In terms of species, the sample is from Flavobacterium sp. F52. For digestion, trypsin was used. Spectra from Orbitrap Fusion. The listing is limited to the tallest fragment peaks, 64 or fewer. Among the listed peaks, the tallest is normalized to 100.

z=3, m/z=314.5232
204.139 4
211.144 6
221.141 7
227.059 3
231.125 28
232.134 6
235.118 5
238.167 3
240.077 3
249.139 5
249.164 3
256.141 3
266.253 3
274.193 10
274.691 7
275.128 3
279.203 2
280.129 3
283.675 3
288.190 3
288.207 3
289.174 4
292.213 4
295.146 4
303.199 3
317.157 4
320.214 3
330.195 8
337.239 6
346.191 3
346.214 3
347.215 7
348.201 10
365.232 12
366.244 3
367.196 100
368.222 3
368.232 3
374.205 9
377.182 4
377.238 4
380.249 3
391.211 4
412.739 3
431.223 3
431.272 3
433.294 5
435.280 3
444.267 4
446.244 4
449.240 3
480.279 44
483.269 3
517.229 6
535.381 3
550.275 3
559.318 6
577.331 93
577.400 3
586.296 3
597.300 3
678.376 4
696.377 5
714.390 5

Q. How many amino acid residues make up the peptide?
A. 8 residues long.

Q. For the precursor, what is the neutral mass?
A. Neutral mass: 940.548 Da; formula: (m/z − 1.00728) × 3.

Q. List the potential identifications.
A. VKHPLYGK [98%]

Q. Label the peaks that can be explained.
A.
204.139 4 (?)
211.144 6 (b2-NH3)
221.141 7 (?)
227.059 3 (?)
231.125 28 (?)
232.134 6 (y4-NH3(2+))
235.118 5 (int. HP)
238.167 3 (?)
240.077 3 (?)
249.139 5 (?)
249.164 3 (?)
256.141 3 (?)
266.253 3 (?)
274.193 10 (?)
274.691 7 (?)
275.128 3 (?)
279.203 2 (?)
280.129 3 (?)
283.675 3 (?)
288.190 3 (b5(2+))
288.207 3 (?)
289.174 4 (y5(2+))
292.213 4 (?)
295.146 4 (?)
303.199 3 (?)
317.157 4 (?)
320.214 3 (?)
330.195 8 (?)
337.239 6 (a3)
346.191 3 (?)
346.214 3 (?)
347.215 7 (b3-H2O)
348.201 10 (b3-NH3)
365.232 12 (b3)
366.244 3 (?)
367.196 100 (y3)
368.222 3 (?)
368.232 3 (?)
374.205 9 (int. PLY)
377.182 4 (?)
377.238 4 (?)
380.249 3 (?)
391.211 4 (?)
412.739 3 (?)
431.223 3 (?)
431.272 3 (?)
433.294 5 (?)
435.280 3 (?)
444.267 4 (b4-H2O)
446.244 4 (?)
449.240 3 (?)
480.279 44 (y4)
483.269 3 (?)
517.229 6 (?)
535.381 3 (?)
550.275 3 (?)
559.318 6 (?)
577.331 93 (y5)
577.400 3 (?)
586.296 3 (?)
597.300 3 (?)
678.376 4 (?)
696.377 5 (?)
714.390 5 (y6)

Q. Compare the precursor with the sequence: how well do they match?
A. The error is -1.8 ppm, given a calculated m/z of 314.5238.

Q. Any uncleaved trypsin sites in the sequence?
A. Missed cleavage count: 1; located after K2.